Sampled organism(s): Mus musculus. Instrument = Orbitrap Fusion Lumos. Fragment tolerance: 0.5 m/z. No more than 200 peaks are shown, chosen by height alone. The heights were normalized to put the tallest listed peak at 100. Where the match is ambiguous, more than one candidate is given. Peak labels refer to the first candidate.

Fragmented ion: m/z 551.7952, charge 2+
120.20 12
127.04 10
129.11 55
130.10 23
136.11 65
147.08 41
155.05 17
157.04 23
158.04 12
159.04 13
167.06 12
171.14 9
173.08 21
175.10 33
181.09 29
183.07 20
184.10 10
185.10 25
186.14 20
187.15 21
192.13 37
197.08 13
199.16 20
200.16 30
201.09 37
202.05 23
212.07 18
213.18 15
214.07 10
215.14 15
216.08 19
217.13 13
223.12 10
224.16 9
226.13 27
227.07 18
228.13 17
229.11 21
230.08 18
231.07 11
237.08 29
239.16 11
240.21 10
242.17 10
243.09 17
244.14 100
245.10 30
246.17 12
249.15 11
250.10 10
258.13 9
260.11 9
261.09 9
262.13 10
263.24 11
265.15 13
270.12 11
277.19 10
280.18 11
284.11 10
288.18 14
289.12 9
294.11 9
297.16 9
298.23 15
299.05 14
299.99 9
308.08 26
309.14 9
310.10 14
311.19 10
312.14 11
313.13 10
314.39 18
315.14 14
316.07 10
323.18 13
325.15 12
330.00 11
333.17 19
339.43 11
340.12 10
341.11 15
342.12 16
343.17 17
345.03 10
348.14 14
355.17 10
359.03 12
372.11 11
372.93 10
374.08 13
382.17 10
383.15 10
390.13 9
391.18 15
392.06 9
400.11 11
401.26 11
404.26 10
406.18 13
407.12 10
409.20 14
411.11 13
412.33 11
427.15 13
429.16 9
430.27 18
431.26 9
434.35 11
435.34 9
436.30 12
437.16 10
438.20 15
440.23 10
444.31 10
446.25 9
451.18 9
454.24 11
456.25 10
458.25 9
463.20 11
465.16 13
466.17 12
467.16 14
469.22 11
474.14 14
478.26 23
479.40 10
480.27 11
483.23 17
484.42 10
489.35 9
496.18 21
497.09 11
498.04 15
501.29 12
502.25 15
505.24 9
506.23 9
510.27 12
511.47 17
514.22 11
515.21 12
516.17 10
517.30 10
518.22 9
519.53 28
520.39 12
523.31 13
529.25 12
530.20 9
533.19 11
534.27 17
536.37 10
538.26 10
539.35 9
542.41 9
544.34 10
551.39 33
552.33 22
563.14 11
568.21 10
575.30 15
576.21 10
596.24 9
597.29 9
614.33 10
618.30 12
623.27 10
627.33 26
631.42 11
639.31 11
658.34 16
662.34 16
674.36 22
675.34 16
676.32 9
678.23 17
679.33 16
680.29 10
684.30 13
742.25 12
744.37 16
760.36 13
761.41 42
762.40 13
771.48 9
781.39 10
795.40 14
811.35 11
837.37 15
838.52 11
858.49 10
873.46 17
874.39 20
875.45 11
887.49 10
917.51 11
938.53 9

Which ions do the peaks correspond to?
[(129.11, "y1-H2O"), (147.08, "y1"), (244.14, "y2"), (343.17, "y3"), (427.15, "b4-H2O"), (430.27, "y4"), (529.25, "y5"), (658.34, "y6"), (760.36, "b7"), (771.48, "y7"), (858.49, "y8")]

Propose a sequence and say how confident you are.
M(ox)PSLEVSVPK
Conf.: 99%
Competing matches: nothing close

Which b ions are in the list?
b7.

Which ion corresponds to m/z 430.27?
The ion at m/z 430.27 is y4, corresponding to the last 4 residues (SVPK), charge 1+.

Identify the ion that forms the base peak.
m/z 244.14 is due to y2, that is, the last 2 residues (PK), charge 1+.

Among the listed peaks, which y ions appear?
y1, y2, y3, y4, y5, y6, y7 and y8.